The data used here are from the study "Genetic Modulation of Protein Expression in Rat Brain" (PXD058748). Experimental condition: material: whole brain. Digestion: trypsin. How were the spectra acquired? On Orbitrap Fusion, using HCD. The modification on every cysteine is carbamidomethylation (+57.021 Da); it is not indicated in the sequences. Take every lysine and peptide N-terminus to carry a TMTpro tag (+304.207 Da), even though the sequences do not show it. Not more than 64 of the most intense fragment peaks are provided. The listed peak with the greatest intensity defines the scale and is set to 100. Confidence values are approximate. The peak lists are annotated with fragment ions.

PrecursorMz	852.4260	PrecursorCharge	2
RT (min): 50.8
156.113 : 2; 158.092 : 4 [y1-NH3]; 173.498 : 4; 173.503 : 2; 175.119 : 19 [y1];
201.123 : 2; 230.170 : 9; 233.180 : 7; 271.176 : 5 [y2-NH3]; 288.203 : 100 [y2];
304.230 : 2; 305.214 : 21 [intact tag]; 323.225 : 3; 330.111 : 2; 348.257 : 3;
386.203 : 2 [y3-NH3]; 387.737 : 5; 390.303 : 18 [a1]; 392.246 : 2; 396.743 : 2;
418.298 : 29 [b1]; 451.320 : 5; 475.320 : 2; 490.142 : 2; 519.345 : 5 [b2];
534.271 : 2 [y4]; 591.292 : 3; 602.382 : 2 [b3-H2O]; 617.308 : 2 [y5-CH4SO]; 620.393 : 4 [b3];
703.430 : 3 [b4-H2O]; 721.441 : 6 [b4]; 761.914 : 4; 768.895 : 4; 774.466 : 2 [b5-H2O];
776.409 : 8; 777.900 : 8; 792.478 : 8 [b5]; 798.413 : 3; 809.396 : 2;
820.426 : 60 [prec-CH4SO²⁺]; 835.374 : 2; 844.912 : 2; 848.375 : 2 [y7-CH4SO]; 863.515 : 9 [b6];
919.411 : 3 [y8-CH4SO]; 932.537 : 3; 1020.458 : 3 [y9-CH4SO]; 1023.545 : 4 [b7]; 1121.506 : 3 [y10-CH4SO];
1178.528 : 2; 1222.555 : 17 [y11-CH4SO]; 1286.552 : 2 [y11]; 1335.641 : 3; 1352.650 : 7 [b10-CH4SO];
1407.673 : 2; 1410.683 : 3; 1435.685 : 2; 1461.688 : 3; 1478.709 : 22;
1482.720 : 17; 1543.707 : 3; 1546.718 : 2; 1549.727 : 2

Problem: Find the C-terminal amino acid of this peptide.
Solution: Residue: arginine (R).

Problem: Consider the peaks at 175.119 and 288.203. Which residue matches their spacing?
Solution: Observed difference: 113.084. Matching residue: leucine or isoleucine (L/I). Residue mass: 113.084.

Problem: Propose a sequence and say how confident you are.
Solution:
1. ITTTAACM[Oxidation]MDLR: highly likely, 95%

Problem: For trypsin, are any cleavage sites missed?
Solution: None were missed.